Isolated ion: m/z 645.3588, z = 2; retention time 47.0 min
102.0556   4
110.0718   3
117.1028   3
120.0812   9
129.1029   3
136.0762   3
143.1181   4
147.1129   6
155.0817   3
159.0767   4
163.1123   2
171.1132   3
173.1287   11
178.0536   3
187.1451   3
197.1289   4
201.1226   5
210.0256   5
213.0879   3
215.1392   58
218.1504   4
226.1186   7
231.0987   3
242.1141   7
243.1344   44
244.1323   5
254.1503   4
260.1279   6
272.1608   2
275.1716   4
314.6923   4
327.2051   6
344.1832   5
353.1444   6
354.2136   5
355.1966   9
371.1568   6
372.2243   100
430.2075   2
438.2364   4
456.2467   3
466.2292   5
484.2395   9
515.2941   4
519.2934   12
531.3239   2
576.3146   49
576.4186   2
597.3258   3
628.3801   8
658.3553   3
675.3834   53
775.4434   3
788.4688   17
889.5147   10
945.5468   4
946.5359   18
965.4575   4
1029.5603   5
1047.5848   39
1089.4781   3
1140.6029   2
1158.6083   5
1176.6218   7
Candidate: IETGTIVGFPGAK
Conf.: secure
Not ruled out: none in contention
Elemental formula: C59H96N14O18
Theoretical neutral mass: 1288.7027 Da
Precursor mass error: +0.3 ppm
Explained intensity: 79%
Bond coverage: 12 of 12
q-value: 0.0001
Peak annotations: imm. E (102.06); imm. F (120.08); y1-H2O (129.10); y1 (147.11); internal PG (155.08); internal TG (159.08); y2-NH3 (201.12); internal ET-H2O (213.09); a2 (215.14); y2 (218.15); internal PGA (226.12); internal ET (231.10); b2 (243.13); internal GTI-H2O (254.15); internal GTI (272.16); y3 (275.17); b3 (344.18); y4-H2O (354.21); y4-NH3 (355.20); y4 (372.22); b5-H2O (484.24); y11-H2O++ (515.29); y5 (519.29); y6 (576.31); b6-H2O (597.33); y7-NH3 (658.36); y7 (675.38); y8 (788.47); y9 (889.51); y10 (946.54); y11 (1047.58); y12-H2O (1158.61); y12 (1176.62)

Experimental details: Protein cleavage by trypsin. Spectra were acquired by HCD fragmentation; the instrument was Q Exactive.